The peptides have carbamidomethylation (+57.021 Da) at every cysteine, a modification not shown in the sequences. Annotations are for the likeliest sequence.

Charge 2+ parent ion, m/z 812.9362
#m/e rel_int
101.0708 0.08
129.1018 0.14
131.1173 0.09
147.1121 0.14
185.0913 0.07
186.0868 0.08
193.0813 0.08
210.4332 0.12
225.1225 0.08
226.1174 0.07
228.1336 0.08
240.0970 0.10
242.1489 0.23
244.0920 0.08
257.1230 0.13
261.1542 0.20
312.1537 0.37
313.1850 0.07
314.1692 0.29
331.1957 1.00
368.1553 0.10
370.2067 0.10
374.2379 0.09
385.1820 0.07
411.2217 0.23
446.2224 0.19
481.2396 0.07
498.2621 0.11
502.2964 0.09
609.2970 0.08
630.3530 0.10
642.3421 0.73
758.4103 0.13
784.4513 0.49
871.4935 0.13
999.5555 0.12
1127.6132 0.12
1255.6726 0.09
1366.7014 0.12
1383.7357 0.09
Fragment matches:
101.0708,Q immonium
129.1018,y1-18
147.1121,y1
225.1225,b2-17
242.1489,b2
261.1542,y2
370.2067,b3
374.2379,y3
385.1820,int(QQQ)
481.2396,b4-17
498.2621,b4
502.2964,y4
609.2970,b5-17
630.3530,y5
758.4103,y6
871.4935,y7
999.5555,y8
1127.6132,y9
1255.6726,y10
1366.7014,y11-17
1383.7357,y11
ID: LQQQQQLQQQINK
Confidence: 99%
Modifications: none | Mass error: -7.0 ppm | Share of listed intensity explained: 35% | Protein: Splicing factor 3B subunit 2-like isoform X1 (LOC116292718, A0A6P8HTC4) | Position in protein: 162-174 | Residues whose order the peaks leave open: L1-Q2

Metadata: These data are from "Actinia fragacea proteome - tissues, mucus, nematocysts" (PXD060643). Species sampled: Actinia fragacea. The sample: extract: SDT buffer protein extract, trypsin digest. Digest: trypsin. Acquisition: HCD on Q Exactive HF.